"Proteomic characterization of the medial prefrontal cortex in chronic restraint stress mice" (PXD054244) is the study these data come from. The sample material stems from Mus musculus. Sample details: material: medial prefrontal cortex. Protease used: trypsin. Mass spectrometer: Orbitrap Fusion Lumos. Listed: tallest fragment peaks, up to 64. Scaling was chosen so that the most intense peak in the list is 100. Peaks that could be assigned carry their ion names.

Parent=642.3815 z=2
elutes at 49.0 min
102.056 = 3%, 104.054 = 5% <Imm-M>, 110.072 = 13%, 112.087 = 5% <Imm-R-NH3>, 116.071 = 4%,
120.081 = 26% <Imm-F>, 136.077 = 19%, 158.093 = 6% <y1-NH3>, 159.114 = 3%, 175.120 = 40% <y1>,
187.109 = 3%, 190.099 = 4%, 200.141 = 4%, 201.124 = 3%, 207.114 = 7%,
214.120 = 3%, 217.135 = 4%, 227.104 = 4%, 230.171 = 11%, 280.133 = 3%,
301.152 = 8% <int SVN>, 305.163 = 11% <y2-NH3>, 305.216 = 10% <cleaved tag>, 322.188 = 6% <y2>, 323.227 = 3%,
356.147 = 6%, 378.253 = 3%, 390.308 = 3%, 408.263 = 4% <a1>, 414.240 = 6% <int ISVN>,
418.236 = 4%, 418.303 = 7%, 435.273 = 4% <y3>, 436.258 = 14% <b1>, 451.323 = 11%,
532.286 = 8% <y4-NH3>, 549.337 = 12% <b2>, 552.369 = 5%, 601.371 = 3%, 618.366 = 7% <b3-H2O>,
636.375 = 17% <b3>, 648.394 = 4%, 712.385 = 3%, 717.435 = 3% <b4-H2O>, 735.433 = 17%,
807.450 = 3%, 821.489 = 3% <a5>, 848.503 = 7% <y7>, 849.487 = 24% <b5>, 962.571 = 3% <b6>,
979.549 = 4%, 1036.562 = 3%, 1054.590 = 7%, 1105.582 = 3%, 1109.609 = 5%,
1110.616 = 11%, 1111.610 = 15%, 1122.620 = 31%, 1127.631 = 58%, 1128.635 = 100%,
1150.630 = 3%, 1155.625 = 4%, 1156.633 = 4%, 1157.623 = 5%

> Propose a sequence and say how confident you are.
{"(tmtpro)-MISVNIFR": "99%"}

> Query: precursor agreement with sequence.
Calc. m/z 642.3769, error +7.2 ppm.

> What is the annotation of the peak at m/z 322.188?
m/z 322.188 is due to y2, that is, the last 2 residues (FR), charge 1+.